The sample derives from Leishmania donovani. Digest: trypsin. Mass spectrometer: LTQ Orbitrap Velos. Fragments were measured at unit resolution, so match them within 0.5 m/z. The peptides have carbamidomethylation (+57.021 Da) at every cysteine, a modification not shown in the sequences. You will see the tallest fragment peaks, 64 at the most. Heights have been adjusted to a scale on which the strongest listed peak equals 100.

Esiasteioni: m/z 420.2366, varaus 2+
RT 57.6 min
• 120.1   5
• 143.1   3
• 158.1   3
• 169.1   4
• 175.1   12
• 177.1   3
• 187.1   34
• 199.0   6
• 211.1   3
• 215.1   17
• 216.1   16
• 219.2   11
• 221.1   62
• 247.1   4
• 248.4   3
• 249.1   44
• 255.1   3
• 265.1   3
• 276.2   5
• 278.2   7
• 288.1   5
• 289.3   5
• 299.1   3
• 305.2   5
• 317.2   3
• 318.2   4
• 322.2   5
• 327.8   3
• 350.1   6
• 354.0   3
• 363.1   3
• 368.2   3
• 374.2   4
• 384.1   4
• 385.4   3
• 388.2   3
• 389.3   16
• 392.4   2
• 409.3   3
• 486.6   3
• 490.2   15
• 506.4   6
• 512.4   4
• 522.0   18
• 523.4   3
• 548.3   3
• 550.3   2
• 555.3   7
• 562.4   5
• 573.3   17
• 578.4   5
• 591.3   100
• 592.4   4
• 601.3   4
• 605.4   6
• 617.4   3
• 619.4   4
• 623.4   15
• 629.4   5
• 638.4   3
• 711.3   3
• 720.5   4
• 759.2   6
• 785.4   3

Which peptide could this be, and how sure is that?
TFTTTLR
Chance of being right: 99%

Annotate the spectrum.
immonium F: 120.1
y1-NH3: 158.1
y1: 175.1
a2: 221.1
b2: 249.1
y2: 288.1
a3: 322.2
b3: 350.1
y3: 389.3
y4: 490.2
y5-H2O: 573.3
y5: 591.3
y5 isotope: 592.4

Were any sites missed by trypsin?
No.

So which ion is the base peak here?
m/z 591.3 is due to y5, that is, the last 5 residues (TTTLR), charge 1+.

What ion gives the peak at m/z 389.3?
m/z 389.3 is labelled y3, which refers to the last 3 residues (TLR), charge 1+.

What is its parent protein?
Aconitate hydratase (CGC21_3280, E9BDN2), residues 865 to 871; the same sequence is also encoded elsewhere (other genes: 2).